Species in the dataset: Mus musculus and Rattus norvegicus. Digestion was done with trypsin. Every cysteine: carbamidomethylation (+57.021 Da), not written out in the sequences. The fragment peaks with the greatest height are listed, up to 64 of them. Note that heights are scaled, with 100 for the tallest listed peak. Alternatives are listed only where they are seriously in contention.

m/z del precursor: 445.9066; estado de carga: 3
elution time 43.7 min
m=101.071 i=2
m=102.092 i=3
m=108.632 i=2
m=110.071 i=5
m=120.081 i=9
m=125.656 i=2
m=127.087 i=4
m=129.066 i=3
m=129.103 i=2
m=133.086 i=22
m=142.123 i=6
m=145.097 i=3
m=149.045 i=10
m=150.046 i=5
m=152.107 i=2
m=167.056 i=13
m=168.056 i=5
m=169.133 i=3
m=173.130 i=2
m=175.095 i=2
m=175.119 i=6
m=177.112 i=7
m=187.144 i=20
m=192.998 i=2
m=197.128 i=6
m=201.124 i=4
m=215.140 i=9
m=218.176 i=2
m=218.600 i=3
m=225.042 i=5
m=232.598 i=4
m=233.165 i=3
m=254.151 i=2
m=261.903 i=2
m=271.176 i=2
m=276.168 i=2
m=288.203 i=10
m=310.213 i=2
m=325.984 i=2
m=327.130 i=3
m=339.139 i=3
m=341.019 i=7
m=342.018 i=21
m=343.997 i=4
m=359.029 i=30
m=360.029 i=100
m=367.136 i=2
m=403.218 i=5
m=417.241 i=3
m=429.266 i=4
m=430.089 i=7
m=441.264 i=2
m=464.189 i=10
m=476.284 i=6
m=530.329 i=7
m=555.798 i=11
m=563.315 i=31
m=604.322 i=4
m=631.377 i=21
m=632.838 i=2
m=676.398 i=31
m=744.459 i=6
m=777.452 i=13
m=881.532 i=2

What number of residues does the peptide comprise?
The peptide has 13 residues.

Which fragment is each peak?
ion	m/z
a2	101.07
imm. H	110.07
b2	129.07
y1	175.12
y2-NH3	271.18
y2	288.20
y11^3+	403.22
y3	417.24
y7^2+	441.26
y4	530.33
y10^2+	555.80
y11^2+	604.32
y5	631.38
y12^2+	632.84
y6	744.46

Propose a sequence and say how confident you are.
AGPGGDHITLELR (99%)